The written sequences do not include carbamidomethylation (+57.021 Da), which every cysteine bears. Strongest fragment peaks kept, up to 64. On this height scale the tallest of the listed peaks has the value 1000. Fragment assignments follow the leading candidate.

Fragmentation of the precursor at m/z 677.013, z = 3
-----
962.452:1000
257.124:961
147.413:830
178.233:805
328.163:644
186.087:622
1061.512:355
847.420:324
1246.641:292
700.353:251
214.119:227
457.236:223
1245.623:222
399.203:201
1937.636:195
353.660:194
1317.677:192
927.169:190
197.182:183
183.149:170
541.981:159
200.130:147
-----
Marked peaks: [(700.353, "y6"), (847.420, "y7 +F"), (962.452, "y8 +D"), (1061.512, "y9 +V"), (1245.623, "y11 +AL"), (186.087, "b2 +[Carbamyl]-AA"), (257.124, "b3 +A"), (328.163, "b4 +A"), (399.203, "b5 +A"), (214.119, "AAA internal")]
Proposed peptides:
1. [Carbamyl]-AAAAAATAAAALVDFPGAHYR (prob. 40%)

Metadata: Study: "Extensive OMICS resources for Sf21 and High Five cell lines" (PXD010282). Species in the dataset: Spodoptera frugiperda and Trichoplusia ni. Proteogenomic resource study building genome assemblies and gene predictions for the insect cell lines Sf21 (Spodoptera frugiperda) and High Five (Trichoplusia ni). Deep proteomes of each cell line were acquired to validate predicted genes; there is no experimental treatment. The sample: strain: High Five; material: cells; extract: tryptic peptides, high pH reversed-phase prefractionated; method: MaxQuant Andromeda peak list, HCD FTMS. Protease used: trypsin. Note that fragments of known charge are reported as if singly charged.